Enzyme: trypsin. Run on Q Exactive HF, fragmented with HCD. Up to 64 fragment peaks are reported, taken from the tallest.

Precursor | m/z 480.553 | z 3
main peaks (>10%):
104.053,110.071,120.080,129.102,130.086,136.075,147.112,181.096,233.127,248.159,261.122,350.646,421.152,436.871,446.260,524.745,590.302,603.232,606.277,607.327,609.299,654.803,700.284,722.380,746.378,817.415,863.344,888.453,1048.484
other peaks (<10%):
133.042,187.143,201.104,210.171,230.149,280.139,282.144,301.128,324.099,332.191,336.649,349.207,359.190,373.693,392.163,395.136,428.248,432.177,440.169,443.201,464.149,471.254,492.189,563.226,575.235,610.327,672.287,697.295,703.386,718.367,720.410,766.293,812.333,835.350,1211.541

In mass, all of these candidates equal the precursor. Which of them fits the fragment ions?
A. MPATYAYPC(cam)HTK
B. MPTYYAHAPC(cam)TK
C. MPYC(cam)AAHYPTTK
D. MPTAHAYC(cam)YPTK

Answer: C
Compare the matched b and y ions: 5 for A, 5 for B, 14 for C and 5 for D.

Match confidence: firm, 99%
Fragment annotation: 104.053 M immonium; 136.075 Y immonium; 446.260 y(4); 233.127 int(PY-CO); 110.071 H immonium; 129.102 y(1)-H2O; 147.112 y(1); 606.277 y(10)(2+); 248.159 y(2); 654.803 y(11)(2+); 1048.484 y(9); 261.122 int(PY); 888.453 y(8); 700.284 int(PYC(cam)AAH); 436.871 y(11)(3+); 130.086 y(1)-NH3; 524.745 y(9)(2+); 817.415 y(7); 421.152 int(PYC(cam)); 746.378 y(6); 563.226 int(PYC(cam)AA); 428.248 y(4)-H2O; 349.207 y(3); 230.149 y(2)-H2O; 492.189 int(PYC(cam)A); 324.099 int(YC(cam)); 1211.541 y(10); 201.104 a(2); 443.201 int(AAHY); 395.136 int(YC(cam)A); 301.128 int(HY); 373.693 y(6)(2+); 440.169 int(C(cam)AAH); 133.042 C(cam) immonium; 280.139 int(AAH); 392.163 b(3)